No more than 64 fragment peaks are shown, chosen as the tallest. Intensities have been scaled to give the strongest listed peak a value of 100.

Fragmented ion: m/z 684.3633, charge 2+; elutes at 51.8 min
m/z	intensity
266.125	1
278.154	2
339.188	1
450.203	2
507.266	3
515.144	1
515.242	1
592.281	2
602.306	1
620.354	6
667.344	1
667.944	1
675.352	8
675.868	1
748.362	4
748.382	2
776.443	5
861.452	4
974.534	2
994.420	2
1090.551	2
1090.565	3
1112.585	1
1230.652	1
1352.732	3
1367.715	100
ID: HAGQLLGVAAGDMK
Assignment confidence: 0.99
PTMs: none
Chemical formula: C58H98N18O18S
Calculated mass: 1366.7027 Da
Precursor mass error: +6.8 ppm
Share of listed intensity explained: 90%
Neutral mass: 1366.712 Da
Order taken from the database: A2-G3, G11-D12, M13-K14
Explained peaks: parent at 1367.715; parent-H2O²⁺ at 675.352; b6 at 620.354; b8 at 776.443; y9 at 861.452; y8 at 748.362; b5 at 507.266; b12 at 1090.565; y6 at 592.281; y4 at 450.203; y10 at 974.534; y2 at 278.154; b7²⁺ at 339.188; b13-H2O²⁺ at 602.306; y13 at 1230.652; b3 at 266.125

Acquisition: Digested with trypsin. Instrument of acquisition: timsTOF HT.